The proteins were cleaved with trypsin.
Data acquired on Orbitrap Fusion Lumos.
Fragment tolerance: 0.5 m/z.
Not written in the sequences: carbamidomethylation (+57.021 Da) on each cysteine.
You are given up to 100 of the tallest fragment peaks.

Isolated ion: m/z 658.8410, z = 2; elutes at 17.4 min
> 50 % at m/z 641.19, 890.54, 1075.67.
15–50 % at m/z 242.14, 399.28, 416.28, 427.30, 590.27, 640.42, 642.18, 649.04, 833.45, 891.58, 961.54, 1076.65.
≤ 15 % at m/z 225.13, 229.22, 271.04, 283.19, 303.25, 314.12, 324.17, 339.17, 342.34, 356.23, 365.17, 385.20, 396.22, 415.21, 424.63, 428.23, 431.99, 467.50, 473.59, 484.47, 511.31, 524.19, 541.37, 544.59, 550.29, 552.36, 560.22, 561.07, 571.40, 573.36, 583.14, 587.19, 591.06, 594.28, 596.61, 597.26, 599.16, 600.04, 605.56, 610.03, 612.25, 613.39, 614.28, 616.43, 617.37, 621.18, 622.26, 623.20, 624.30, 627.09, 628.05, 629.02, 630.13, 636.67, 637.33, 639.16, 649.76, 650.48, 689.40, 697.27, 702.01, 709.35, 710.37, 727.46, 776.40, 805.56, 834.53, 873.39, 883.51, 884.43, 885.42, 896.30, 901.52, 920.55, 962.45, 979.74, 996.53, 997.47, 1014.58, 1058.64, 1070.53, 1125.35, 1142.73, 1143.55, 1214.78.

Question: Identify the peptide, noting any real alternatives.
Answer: GGGALKDGAGMVQR (prob. 0.99)

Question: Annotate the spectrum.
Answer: y2 = 303.25; y5 = 590.27; y8 = 833.45; y9 = 961.54; b5 = 356.23; b6 = 484.47; b9 = 727.46; b12 = 1014.58; b13 = 1142.73; b4-H2O = 225.13; b9-H2O = 709.35; b9-NH3 = 710.37; b12-H2O = 996.53; a7 = 571.40; y8 13C = 834.53; y9 13C = 962.45; b13 13C = 1143.55

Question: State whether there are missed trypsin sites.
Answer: 1 found, after K6.

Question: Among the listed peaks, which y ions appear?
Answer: y2, y5, y8 and y9.

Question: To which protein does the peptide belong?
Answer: SH2B adapter protein 1 (SH2B1, Q9NRF2), residues 236 to 249.

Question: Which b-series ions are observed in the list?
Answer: b5, b6, b9, b12 and b13.